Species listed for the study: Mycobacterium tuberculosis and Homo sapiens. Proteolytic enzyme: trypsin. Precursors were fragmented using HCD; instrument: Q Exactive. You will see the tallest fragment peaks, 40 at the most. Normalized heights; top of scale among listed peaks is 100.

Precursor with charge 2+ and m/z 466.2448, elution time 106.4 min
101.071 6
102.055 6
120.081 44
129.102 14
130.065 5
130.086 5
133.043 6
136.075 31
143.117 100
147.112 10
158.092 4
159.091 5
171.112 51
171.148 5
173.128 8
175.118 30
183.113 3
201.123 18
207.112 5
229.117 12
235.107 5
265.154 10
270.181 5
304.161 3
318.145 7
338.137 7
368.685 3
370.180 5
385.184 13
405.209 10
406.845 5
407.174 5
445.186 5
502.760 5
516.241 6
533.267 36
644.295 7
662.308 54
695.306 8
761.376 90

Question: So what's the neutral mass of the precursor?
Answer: Result 930.475 Da; calc: (m/z − 1.00728) × 2.

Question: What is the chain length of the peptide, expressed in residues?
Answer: It contains 8 residues.

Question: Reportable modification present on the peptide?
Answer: No, none.

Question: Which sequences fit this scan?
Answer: AVVEQTER
Confidence: 99%
Not ruled out: none found

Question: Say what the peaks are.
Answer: 143.117 -> a2 | 761.376 -> y6 | 662.308 -> y5 | 171.112 -> b2 | 533.267 -> y4 | 175.118 -> y1 | 201.123 -> internal VE-CO | 229.117 -> internal VE | 405.209 -> y3 | 644.295 -> y5-H2O | 516.241 -> y4-NH3 | 102.055 -> imm E | 101.071 -> imm Q | 270.181 -> b3 | 158.092 -> y1-NH3 | 304.161 -> y2

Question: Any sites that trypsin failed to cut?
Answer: Zero missed sites.

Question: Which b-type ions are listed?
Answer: b2 and b3.

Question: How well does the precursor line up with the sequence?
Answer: Compared with the calculated m/z (466.2458), the error amounts to -2.2 ppm.

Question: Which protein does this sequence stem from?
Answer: Myosin-6 (MYH6, P13533, Homo sapiens), residues 1692 to 1699; it is shared, with other genes numbering 1.